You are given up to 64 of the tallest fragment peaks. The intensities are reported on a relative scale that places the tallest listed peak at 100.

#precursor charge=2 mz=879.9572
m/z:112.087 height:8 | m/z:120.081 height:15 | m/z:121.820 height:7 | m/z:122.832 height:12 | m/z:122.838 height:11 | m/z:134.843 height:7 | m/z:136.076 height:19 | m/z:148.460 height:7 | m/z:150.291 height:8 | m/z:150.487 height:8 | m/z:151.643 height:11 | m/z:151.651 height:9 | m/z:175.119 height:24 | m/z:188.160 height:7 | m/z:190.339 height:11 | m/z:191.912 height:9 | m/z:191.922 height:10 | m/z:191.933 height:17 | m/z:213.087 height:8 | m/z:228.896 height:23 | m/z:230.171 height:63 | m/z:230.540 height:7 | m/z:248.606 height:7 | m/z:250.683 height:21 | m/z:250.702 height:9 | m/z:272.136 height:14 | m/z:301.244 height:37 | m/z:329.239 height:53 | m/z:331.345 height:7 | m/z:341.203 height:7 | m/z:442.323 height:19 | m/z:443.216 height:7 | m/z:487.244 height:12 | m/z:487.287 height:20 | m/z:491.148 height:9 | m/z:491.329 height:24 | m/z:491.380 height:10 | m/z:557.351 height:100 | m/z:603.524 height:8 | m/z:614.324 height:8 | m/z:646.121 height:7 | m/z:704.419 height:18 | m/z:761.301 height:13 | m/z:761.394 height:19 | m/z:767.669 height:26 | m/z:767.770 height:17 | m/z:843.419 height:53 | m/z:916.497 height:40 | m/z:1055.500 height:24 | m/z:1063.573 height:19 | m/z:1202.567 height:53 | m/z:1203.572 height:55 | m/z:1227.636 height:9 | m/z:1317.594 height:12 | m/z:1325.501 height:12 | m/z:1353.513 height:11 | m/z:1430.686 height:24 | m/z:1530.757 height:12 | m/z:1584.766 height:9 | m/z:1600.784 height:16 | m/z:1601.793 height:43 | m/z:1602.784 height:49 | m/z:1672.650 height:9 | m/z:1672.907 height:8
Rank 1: [TMT6plex]-VLDFPDFYMLNR (prob. 99%)
Mods: a TMT 6/10/11-plex tag on the N-terminus; Formula: C80[13C]4H124N17[15N]O21S; Precursor mass error: -0.9 ppm; Share of listed intensity explained: 53%; Source protein: Beta-glucuronidase (uidA, A0A7Y7QF62); Residues: 459-470; Observed mass: 1757.900 Da; Order taken from the database: P5-D6, Y8-N11
What each peak is: y1 (175.12) | y6 (843.42) | y8 (1055.50) | y9 (1202.57) | y10 (1317.59) | y11 (1430.69) | b1 (329.24) | b2 (442.32) | b3 (557.35) | b4 (704.42) | b6 (916.50) | b7 (1063.57) | y2-NH3 (272.14) | a1 (301.24) | internal PD (213.09) | R-NH3 immonium (112.09) | F immonium (120.08) | Y immonium (136.08) | tag ion (230.17) | y9 M+1 (1203.57)

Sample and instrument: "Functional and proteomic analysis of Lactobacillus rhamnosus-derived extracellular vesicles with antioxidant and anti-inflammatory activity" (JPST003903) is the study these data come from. The sample is from Lacticaseibacillus rhamnosus. The sample: strain: BS-Pro-8 (KCTC 15876BP); material: bacterial vesicles (extracellular vesicles and cell-derived vesicles, pooled); method: TMT 6-plex, nano-LC C18, Orbitrap Exploris 480; tmt channels: extracellular vesicles and cell-derived vesicles. Proteins were proteolysed with trypsin. Precursors were fragmented using HCD.